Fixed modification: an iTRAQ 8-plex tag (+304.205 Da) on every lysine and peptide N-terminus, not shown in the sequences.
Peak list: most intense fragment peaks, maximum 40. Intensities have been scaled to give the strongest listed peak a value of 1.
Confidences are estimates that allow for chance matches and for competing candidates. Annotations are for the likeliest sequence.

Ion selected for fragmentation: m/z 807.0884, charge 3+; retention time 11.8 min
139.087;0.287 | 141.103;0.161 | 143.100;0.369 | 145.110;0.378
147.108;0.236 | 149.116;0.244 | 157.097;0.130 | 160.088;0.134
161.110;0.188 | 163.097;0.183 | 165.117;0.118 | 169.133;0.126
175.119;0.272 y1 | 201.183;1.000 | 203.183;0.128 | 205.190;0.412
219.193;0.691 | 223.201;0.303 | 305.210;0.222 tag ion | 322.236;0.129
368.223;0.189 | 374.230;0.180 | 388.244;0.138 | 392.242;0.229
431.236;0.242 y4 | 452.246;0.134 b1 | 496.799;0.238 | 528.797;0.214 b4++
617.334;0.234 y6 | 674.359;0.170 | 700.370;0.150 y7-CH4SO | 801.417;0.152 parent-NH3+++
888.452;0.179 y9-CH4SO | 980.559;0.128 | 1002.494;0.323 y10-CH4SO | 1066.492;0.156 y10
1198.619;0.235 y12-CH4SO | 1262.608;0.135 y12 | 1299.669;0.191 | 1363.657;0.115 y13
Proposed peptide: M[Oxidation]KGDTPVNSTM[Oxidation]SVGQAR (probable)
Calculated mass: 2418.2457 Da | Precursor error: -0.9 ppm | Backbone bonds with an ion: 7 of 16 | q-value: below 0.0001 | Neutral mass: 2418.243 Da | Stretches of unproven order: K2-D4, P6-V7, N8-M11, S12-V13, G14-A16

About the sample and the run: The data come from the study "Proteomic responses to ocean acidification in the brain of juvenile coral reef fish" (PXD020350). The sample comes from Acanthochromis polyacanthus. Whole brain proteins from AllPrep flow-through, acetone precipitated, urea lysis, trypsin digestion, Sep-Pak desalting, iTRAQ 8-plex labelling of pooled samples, SCX fractionation into 15 fractions, nanoLC-MS/MS on Q Exactive HF, positive mode, top-10 HCD, three technical replicates. The peptides result from digestion with trypsin. Which instrument? Q Exactive HF.